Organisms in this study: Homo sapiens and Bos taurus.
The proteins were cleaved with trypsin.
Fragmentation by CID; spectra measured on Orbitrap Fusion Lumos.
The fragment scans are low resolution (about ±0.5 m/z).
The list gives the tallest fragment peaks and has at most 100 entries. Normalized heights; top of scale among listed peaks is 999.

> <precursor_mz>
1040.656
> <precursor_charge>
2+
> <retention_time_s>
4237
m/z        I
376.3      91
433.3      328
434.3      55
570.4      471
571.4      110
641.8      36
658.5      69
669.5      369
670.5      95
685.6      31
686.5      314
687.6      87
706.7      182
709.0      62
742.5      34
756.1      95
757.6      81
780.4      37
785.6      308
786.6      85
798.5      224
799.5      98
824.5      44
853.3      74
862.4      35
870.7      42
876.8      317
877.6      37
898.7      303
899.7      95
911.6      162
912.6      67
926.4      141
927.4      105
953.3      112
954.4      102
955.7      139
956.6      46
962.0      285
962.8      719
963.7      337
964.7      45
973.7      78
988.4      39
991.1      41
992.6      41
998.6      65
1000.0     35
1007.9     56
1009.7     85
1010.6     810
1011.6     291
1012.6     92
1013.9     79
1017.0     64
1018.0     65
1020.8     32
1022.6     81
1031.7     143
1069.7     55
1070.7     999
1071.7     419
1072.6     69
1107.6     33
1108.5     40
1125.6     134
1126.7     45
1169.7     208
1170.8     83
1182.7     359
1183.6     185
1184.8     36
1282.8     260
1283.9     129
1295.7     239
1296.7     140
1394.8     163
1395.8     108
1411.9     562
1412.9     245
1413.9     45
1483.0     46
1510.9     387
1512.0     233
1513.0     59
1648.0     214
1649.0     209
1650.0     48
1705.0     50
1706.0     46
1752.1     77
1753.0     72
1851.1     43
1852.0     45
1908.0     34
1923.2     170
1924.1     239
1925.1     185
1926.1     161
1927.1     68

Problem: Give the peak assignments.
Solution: y1 = 376.3 | y2 = 433.3 | y3 = 570.4 | y4 = 669.5 | y5 = 798.5 | y6 = 911.6 | y7 = 1010.6 | y8 = 1125.6 | y9 = 1182.7 | y10 = 1295.7 | y11 = 1394.8 | y12 = 1752.1 | y12^2+ = 876.8 | b2 = 686.5 | b3 = 785.6 | b4 = 898.7 | b5 = 955.7 | b6 = 1070.7 | b7 = 1169.7 | b8 = 1282.8 | b9 = 1411.9 | b9^2+ = 706.7 | b10 = 1510.9 | b10^2+ = 756.1 | b11 = 1648.0 | b11^2+ = 824.5 | b12 = 1705.0 | y5-18 = 780.4 | y7-18 = 992.6 | y8-18 = 1107.6 | a2 = 658.5 | a3 = 757.6 | a4 = 870.7 | a10 = 1483.0 | p-18^2+ = 1031.7 | y2 isotope = 434.3 | y3 isotope = 571.4 | y4 isotope = 670.5 | b2 isotope = 687.6 | b3 isotope = 786.6 | y5 isotope = 799.5 | b4 isotope = 899.7 | y6 isotope = 912.6 | b5 isotope = 956.6 | y7 isotope = 1011.6 | b6 isotope = 1071.7 | y8 isotope = 1126.7 | b7 isotope = 1170.8 | y9 isotope = 1183.6 | b8 isotope = 1283.9 | y10 isotope = 1296.7 | y11 isotope = 1395.8 | b9 isotope = 1412.9 | b10 isotope = 1512.0 | b11 isotope = 1649.0 | b12 isotope = 1706.0 | y12 isotope = 1753.0

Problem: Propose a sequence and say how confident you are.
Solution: [TMT6plex]-VK[TMT6plex]VLGDVIEVHGK[TMT6plex]
Posterior probability: 99%

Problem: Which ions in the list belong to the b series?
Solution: b2, b3, b4, b5, b6, b7, b8, b9, b10, b11 and b12.

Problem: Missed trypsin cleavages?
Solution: 1, C-terminal to K2.